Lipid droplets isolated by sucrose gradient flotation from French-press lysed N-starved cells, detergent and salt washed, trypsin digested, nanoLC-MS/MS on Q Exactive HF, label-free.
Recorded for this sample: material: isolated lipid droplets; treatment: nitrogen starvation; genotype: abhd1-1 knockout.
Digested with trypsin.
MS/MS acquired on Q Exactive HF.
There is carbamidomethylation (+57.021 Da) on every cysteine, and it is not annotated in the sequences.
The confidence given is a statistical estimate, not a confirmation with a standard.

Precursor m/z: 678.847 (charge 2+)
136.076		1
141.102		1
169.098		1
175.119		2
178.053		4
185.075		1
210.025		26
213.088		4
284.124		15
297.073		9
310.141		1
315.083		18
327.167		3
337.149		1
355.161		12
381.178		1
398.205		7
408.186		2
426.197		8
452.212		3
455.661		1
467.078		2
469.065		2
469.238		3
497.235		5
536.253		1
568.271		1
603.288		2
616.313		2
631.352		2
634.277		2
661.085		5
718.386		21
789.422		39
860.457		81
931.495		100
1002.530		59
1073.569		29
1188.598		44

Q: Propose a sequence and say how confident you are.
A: APDAAAAASNTVAAR [almost certain, 99%]

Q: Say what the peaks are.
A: 141.102: a2, 169.098: b2, 175.119: y1, 213.088: internal PD, 284.124: b3, 327.167: a4, 337.149: b4-H2O, 355.161: b4, 398.205: a5, 408.186: b5-H2O, 426.197: b5, 469.238: a6, 497.235: b6, 568.271: b7, 631.352: y6, 718.386: y7, 789.422: y8, 860.457: y9, 931.495: y10, 1002.530: y11, 1073.569: y12, 1188.598: y13

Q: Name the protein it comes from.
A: BACK domain-containing protein (CHLRE_16g648650v5, A0A2K3CSP5), residues 631 to 645.